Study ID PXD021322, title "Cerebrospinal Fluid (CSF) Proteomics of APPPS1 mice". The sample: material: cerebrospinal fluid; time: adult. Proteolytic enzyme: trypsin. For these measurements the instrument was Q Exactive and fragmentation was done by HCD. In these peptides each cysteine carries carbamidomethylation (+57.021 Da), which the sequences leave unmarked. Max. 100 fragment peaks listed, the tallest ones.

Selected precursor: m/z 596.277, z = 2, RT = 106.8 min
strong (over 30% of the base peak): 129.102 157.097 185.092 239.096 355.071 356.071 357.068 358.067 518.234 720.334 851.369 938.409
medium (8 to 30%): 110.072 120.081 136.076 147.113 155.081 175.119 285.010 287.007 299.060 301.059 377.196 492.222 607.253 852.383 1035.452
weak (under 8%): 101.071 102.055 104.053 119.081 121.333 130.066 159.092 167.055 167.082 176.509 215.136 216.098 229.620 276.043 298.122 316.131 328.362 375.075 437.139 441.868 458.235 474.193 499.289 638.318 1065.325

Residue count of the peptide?
11 residues long.

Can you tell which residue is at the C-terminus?
R (arginine).

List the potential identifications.
GVPSMLDDAMR
Confidence: 0.99
Next best: nothing close

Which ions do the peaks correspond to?
m/z 104.053: immonium M
m/z 129.102: a2
m/z 157.097: b2
m/z 175.119: y1
m/z 298.122: internal PSM-H2O
m/z 316.131: internal PSM
m/z 377.196: y3
m/z 492.222: y4
m/z 518.234: y9 2+
m/z 607.253: y5
m/z 720.334: y6
m/z 851.369: y7
m/z 938.409: y8
m/z 1035.452: y9

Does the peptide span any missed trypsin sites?
None.

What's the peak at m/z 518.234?
Ion y9 2+ is the peak at m/z 518.234: the last 9 residues (PSMLDDAMR), charge 2+.